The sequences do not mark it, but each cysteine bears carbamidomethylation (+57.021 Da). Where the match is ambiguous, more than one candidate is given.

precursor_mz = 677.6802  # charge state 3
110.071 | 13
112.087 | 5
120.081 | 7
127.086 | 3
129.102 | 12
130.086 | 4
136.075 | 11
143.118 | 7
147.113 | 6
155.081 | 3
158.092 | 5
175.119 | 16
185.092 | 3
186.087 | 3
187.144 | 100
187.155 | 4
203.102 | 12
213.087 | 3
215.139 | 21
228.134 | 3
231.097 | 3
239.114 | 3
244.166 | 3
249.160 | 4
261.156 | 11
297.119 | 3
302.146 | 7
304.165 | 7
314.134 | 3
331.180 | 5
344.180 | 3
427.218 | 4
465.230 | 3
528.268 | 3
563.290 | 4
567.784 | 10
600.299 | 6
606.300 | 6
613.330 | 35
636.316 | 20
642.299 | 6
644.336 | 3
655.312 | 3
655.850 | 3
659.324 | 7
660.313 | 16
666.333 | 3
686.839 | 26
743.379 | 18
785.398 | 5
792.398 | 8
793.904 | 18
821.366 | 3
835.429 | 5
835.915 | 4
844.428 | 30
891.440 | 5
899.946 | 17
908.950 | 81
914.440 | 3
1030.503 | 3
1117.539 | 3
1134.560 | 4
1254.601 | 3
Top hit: TIETTLTHSSGPASYGRPR
Probability: 90%
Close rivals: -
Monoisotopic mass: 2030.0181 Da
Error: +0.3 ppm
Bond coverage: 8 of 18
Termini: one end was not made by the enzyme
Order not shown by the fragments: T1-I2, S9-P18
Matched peaks:
187.14 a(2)
908.95 y(17)^2
844.43 y(16)^2
686.84 y(13)^2
215.14 b(2)
636.32 y(12)^2
743.38 y(14)^2
793.90 y(15)^2
899.95 y(17)-18^2
175.12 y(1)
110.07 imm. H
203.10 TT internal
136.08 imm. Y
567.78 y(11)^2
606.30 y(17)^3
112.09 imm. R-17
158.09 y(1)-17
785.40 y(15)-17^2
835.43 y(16)-18^2
563.29 y(16)^3
1134.56 y(11)
427.22 b(4)-18
835.92 y(16)-17^2
155.08 GP internal
127.09 GP-28 internal
528.27 b(5)-18
344.18 b(3)
239.11 TH internal
185.09 TT-18 internal
1254.60 y(12)-17
231.10 ET internal
213.09 ET-18 internal
1117.54 y(11)-17
1030.50 y(10)-17

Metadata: Experimental condition: organism: Brassica napus; material: rapeseed protein isolate; extract: alkaline extraction, acid precipitation, soluble at pH 7.2, ultrafiltration 3 kDa. Enzymatic digestion was performed using trypsin. Instrument used: Orbitrap Exploris 480. Fragmentation used: HCD.